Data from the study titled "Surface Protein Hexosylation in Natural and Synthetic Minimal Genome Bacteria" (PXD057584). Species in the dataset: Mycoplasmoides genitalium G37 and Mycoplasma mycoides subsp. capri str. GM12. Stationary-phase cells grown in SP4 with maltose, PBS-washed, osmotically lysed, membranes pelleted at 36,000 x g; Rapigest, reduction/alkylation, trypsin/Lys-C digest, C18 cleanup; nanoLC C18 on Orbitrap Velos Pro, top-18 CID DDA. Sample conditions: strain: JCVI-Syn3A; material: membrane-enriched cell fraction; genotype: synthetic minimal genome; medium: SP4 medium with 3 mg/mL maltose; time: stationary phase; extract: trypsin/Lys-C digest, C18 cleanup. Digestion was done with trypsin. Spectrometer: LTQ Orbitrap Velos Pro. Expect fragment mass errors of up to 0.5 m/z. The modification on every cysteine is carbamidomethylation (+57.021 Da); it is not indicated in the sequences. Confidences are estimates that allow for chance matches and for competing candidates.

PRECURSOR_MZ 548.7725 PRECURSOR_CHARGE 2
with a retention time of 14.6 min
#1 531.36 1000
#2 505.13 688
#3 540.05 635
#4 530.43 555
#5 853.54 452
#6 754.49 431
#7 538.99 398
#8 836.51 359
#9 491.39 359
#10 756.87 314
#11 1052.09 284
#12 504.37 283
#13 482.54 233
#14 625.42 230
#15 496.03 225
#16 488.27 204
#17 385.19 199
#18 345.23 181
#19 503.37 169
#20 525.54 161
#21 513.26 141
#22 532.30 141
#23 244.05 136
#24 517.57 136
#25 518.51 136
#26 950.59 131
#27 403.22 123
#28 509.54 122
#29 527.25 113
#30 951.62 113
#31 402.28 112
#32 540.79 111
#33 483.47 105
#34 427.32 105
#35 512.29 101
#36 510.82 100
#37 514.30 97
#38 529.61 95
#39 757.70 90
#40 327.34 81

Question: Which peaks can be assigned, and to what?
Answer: y4 488.27 | y5 625.42 | y6 754.49 | y7 853.54 | y7++ 427.32 | y8++ 491.39 | b7 836.51 | b8 950.59 | precursor-H2O++ 540.05

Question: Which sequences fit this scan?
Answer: DQVEHNINK (confident, 99%)

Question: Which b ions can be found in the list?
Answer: b7 and b8.

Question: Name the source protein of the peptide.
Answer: Tyrosine--tRNA ligase (tyrS, Q6MST3, Mycoplasma mycoides), residues 93 to 101.